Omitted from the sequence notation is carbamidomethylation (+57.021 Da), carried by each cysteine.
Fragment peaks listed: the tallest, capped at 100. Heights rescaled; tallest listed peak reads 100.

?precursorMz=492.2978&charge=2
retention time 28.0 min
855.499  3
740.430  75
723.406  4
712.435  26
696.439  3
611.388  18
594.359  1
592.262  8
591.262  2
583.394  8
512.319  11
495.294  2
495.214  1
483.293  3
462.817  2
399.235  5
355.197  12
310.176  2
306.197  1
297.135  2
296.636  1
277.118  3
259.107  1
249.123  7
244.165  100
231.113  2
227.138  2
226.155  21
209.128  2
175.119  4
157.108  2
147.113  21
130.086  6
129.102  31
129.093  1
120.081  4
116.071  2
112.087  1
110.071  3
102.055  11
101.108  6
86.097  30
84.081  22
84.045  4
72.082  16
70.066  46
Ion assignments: 147.11 [y1 +K]; 244.17 [y2 +P]; 399.24 [b3 +RLE]; 512.32 [b4 +I]; 611.39 [b5 +V]; 306.20 [b5++]; 740.43 [b6 +E]; 129.10 [y1-H2O]; 130.09 [y1-NH3]; 226.16 [y2-H2O]; 227.14 [y2-NH3]; 355.20 [y3-H2O]; 495.29 [b4-NH3]; 594.36 [b5-NH3]; 723.41 [b6-NH3]; 583.39 [a5]; 712.44 [a6]; 483.29 [p-H2O++]; 70.07 [imm. P]; 72.08 [imm. V]; 84.05 [imm. E-H2O]; 84.08 [imm. K-NH3]; 86.10 [imm. L/I]; 101.11 [imm. K]; 102.06 [imm. E]; 112.09 [imm. R-NH3]
Matches:
  RLEIVEPK | confident
Modified residues: none
Formula: C44H78N12O13
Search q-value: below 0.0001
Organism: Myxococcus xanthus
Stretches of unproven order: R1-E3

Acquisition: The sample material stems from Myxococcus xanthus DK 1622. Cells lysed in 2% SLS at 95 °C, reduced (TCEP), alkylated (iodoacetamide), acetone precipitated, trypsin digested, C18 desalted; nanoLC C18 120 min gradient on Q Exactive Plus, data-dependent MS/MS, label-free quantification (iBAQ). Sample conditions: strain: DK1622 derivative. Proteins were proteolysed with trypsin.